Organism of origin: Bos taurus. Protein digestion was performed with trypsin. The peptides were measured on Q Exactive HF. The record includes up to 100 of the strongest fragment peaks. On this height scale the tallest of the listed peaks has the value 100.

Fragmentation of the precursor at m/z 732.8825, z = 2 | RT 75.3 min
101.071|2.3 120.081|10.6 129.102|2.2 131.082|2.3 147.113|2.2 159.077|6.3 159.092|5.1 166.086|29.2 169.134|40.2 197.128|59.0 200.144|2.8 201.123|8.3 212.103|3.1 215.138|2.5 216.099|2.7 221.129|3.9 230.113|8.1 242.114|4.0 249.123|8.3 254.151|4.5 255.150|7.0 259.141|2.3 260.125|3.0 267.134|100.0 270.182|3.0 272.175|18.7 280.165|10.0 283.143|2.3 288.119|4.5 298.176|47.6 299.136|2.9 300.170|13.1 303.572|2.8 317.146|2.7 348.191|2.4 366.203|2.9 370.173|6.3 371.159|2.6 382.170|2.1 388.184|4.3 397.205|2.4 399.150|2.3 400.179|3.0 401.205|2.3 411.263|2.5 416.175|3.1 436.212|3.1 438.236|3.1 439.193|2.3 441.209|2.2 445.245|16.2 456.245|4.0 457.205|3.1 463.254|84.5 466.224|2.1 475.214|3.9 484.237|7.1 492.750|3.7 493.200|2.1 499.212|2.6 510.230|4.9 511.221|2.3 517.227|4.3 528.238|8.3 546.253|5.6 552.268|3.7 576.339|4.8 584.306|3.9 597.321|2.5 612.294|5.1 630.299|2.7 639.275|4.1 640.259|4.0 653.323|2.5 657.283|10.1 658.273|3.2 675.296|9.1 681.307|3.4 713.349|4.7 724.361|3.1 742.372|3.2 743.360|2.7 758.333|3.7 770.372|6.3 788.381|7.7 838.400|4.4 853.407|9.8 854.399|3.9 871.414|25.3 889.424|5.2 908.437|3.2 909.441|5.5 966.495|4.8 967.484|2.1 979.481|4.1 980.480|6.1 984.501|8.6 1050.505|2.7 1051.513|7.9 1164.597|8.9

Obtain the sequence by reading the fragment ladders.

The precursor ion at m/z 732.8825 carries charge 2+, so its neutral mass is 1463.750 Da.

Series: y; read from: C-terminus; start: water plus a proton (19.018):
y1 166.086: +147.068 = F
y2 267.134: +101.048 = T
y3 366.203: +99.069 = V
y4 463.254: +97.051 = P
y5 576.339: +113.085 = L/I
Interval from the last y ion to the full peptide (MH+): 888.42 = residues not identified by this step

b ladder, starting at 1.007 for a proton, read from the N-terminus:
b2 159.077: +158.070 = maybe A + S, or G + T; order not shown
b3 260.125: +101.048 = T
b4 388.184: +128.059 = Q
b5 475.214: +87.030 = S
b6 546.253: +71.039 = A
b7 675.296: +129.043 = E
b8 788.381: +113.085 = L/I
b9 889.424: +101.043 = T

Result: {158.070}TQSAELTLPVTF, incomplete where a mass is shown. L stands for leucine or isoleucine, which have the same mass.

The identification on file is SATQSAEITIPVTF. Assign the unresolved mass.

158.070: SA, 158.069 by calculation
Calculated mass 1463.751 Da; observed 1463.750 Da.

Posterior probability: 0.99
Explained peaks:
y2 267.134
y4 463.254
int(PV) 197.128
int(PVT) 298.176
int(PV-CO) 169.134
y1 166.086
b9-H2O 871.414
y4-H2O 445.245
immonium F 120.081
b7-H2O 657.283
int(PVT-H2O) 280.165
b7 675.296
b10-H2O 984.501
int(VT) 201.123
b6-H2O 528.238
y2-H2O 249.123
int(TQ) 230.113
b8 788.381
b2 159.077
b8-H2O 770.372
b4-H2O 370.173
b6 546.253
b9 889.424
y5 576.339
int(SAE) 288.119
b4 388.184
b3-H2O 242.114
b5 475.214
b7-NH3 658.273
b5-H2O 457.205
int(TQ-H2O) 212.103
int(QSAE) 416.175
prec-NH3²⁺ 724.361
b3 260.125
y3 366.203
int(TQS-H2O) 299.136
int(QS) 216.099
int(TQS) 317.146
b4-NH3 371.159
int(IT) 215.138
int(TIPV) 411.263
y3-H2O 348.191
a2 131.082
immonium Q 101.071
int(SAEI) 401.205